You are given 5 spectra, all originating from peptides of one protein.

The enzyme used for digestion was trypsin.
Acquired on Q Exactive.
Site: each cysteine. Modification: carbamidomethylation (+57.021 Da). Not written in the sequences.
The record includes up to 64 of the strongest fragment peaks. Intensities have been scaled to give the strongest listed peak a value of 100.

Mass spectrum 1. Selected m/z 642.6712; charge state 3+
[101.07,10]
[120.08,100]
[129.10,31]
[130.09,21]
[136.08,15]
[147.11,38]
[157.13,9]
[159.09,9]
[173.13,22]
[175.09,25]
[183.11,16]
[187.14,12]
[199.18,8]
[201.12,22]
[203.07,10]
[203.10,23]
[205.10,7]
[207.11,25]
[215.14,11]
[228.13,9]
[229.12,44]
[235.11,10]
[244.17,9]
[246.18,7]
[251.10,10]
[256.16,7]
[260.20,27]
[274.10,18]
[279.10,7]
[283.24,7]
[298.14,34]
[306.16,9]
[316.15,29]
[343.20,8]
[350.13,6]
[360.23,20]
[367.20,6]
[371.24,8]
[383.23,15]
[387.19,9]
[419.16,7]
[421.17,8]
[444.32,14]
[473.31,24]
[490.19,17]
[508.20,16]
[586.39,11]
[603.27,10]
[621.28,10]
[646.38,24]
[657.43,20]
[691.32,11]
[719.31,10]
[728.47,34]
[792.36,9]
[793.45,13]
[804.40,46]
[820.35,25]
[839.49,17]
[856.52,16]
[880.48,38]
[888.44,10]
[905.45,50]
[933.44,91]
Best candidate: LTDRFGNELSFSDAIIK (99%)
Annotation: 120.08 is imm F, 933.44 is b8, 905.45 is a8, 804.40 is b7, 880.48 is y8, 147.11 is y1, 129.10 is y1-H2O, 260.20 is y2, 646.38 is y6, 130.09 is y1-NH3, 274.10 is SDA internal, 444.32 is y4, 793.45 is y7, 187.14 is y3 2+, 215.14 is b2, 387.19 is SDAI internal, 421.17 is FSDA internal, 350.13 is FSD internal
Probably co-isolated: LDSLQAAILNVK (2+, m/z 642.88): 229.12 is b2, 246.18 is y2, 316.15 is b3, 360.23 is y3, 473.31 is y4, 586.39 is y5, 657.43 is y6, 728.47 is y7, 856.52 is y8

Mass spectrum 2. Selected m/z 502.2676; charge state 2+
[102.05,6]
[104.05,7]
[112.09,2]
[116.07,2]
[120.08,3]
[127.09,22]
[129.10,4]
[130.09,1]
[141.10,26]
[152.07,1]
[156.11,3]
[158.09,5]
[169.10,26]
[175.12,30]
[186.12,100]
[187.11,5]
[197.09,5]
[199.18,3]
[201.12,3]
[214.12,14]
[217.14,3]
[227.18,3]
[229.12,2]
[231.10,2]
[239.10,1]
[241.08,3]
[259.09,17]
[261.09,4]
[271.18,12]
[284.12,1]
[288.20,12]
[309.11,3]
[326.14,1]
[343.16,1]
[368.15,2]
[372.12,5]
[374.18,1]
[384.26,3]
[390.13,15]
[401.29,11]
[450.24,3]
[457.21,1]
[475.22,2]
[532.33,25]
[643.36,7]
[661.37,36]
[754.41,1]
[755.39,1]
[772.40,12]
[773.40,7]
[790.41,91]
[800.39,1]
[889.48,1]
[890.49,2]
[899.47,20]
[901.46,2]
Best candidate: NVEEMILR (99%)
Annotation: 186.12 is a2, 790.41 is y6, 661.37 is y5, 175.12 is y1, 532.33 is y4, 259.09 is EE internal, 390.13 is EEM internal, 214.12 is b2, 772.40 is y6-H2O, 271.18 is y2-NH3, 288.20 is y2, 401.29 is y3, 104.05 is imm M, 643.36 is y5-H2O, 102.05 is imm E, 158.09 is y1-NH3, 372.12 is EEM-H2O internal, 197.09 is b2-NH3, 261.09 is EM internal, 227.18 is IL internal, 199.18 is IL-CO internal, 384.26 is y3-NH3, 201.12 is VE-CO internal, 241.08 is EE-H2O internal, 231.10 is EE-CO internal, 112.09 is imm R-NH3, 229.12 is VE internal, 326.14 is b3-NH3, 343.16 is b3, 889.48 is y7, 374.18 is EMI internal

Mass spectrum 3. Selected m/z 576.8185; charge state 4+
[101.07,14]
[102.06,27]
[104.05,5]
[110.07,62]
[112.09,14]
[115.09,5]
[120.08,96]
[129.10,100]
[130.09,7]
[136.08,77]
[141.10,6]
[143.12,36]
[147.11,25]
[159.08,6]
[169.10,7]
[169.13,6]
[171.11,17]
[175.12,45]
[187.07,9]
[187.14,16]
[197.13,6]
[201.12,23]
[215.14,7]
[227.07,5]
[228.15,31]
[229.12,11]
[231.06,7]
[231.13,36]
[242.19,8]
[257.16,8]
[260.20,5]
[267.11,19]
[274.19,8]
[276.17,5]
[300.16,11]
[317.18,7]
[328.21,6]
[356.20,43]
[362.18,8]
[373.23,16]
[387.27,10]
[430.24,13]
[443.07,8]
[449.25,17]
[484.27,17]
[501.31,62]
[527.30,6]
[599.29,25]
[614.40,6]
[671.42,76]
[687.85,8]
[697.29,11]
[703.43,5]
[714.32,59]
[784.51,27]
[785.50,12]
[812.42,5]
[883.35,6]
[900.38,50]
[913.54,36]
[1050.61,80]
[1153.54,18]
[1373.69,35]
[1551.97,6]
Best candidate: RAQQDDADILKHELGINLVR (99%)
Annotation: 1050.61 is y9, 671.42 is y6, 501.31 is y4, 110.07 is imm H, 714.32 is b6, 900.38 is b8, 175.12 is y1, 356.20 is b3, 143.12 is LG-CO internal, 913.54 is y8, 1373.69 is b12-H2O, 228.15 is b2, 102.06 is imm E, 784.51 is y7, 599.29 is b5, 201.12 is DI-CO internal, 267.11 is HE internal, 171.11 is LG internal, 484.27 is b4, 101.07 is imm Q, 112.09 is imm R-NH3, 697.29 is b6-NH3, 229.12 is DI internal, 300.16 is ADI internal, 387.27 is y3, 187.07 is DA internal, 257.16 is y2-NH3, 242.19 is LK internal, 274.19 is y2, 687.85 is b12-NH3 2+, 231.06 is DD internal, 883.35 is b8-NH3, 328.21 is a3, 614.40 is y5, 159.08 is DA-CO internal

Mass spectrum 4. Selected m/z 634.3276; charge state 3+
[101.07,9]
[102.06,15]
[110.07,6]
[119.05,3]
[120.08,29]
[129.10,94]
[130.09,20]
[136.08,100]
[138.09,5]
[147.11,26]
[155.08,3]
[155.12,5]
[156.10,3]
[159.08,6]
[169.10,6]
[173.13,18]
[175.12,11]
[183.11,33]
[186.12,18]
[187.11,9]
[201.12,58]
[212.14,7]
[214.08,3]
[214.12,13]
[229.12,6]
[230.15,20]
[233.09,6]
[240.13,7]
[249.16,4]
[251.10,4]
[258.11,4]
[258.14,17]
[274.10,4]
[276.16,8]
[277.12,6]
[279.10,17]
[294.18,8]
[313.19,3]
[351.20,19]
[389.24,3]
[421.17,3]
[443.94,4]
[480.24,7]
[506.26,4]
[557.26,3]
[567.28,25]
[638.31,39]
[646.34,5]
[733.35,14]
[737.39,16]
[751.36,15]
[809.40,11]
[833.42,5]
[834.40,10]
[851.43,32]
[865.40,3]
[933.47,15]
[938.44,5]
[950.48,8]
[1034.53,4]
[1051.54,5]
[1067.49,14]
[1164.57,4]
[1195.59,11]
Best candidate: TKFESGTVTVNVASEGFK (99%)
Annotation: 129.10 is y1-H2O, 638.31 is y6, 851.43 is y8, 120.08 is imm F, 147.11 is y1, 567.28 is y5, 130.09 is y1-NH3, 230.15 is b2, 351.20 is y3, 258.14 is GTV internal, 737.39 is y7, 102.06 is imm E, 751.36 is b7, 933.47 is b9-H2O, 733.35 is b7-H2O, 834.40 is y8-NH3, 294.18 is y2, 950.48 is y9, 212.14 is b2-H2O, 240.13 is GTV-H2O internal, 480.24 is y4, 1051.54 is y10, 833.42 is y8-H2O, 1164.57 is b11, 506.26 is b4, 1034.53 is y10-NH3, 274.10 is ESG internal, 313.19 is VNV internal, 421.17 is FESG internal
Probably co-isolated: EVYDVTKEEYEQIEK (3+, m/z 634.64): 229.12 is b2, 276.16 is y2, 389.24 is y3, 646.34 is y5, 809.40 is y6, 938.44 is y7, 1067.49 is y8

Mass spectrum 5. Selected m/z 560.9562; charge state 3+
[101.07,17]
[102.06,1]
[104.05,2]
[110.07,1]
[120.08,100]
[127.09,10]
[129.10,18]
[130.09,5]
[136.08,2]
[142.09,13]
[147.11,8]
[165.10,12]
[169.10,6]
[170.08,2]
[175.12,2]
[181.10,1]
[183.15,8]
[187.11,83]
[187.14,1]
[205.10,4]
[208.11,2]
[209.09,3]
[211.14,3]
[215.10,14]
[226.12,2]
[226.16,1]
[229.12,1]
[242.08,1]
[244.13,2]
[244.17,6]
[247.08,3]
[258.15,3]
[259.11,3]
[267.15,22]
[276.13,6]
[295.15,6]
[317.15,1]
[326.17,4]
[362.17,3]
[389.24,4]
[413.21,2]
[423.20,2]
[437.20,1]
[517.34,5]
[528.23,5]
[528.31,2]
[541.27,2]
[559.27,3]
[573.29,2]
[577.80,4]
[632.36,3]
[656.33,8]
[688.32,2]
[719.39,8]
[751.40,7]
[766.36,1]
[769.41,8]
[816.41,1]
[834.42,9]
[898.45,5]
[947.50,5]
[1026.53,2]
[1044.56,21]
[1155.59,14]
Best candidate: DVFFQPLDSDKLEK (99%)
Annotation: 120.08 is imm F, 187.11 is a2, 267.15 is FF-CO internal, 1044.56 is y9, 129.10 is y1-H2O, 101.07 is imm Q, 1155.59 is y10-NH3, 215.10 is b2, 834.42 is y7, 656.33 is PLDSDK internal, 147.11 is y1, 719.39 is y6, 183.15 is PL-CO internal, 295.15 is FF internal, 276.13 is FQ internal, 517.34 is y4, 528.23 is PLDSD internal, 130.09 is y1-NH3, 947.50 is y8, 326.17 is PLD internal, 389.24 is y3, 577.80 is y10-H2O 2+, 258.15 is y2-H2O, 211.14 is PL internal, 362.17 is b3, 632.36 is y5, 226.12 is QP internal, 244.13 is DK internal, 423.20 is FFQ internal, 413.21 is PLDS internal, 102.06 is imm E, 229.12 is LD internal, 816.41 is y7-H2O

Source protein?
Beta-galactosidase (lacZ, A0A0B7GXG2, Treponema phagedenis).

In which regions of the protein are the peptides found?
DVFFQPLDSDKLEK (168-181), RAQQDDADILKHELGINLVR (311-330), NVEEMILR (373-380), LTDRFGNELSFSDAIIK (685-701), TKFESGTVTVNVASEGFK (729-746).

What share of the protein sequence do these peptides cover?
77 of 755 amino acid residues (10%).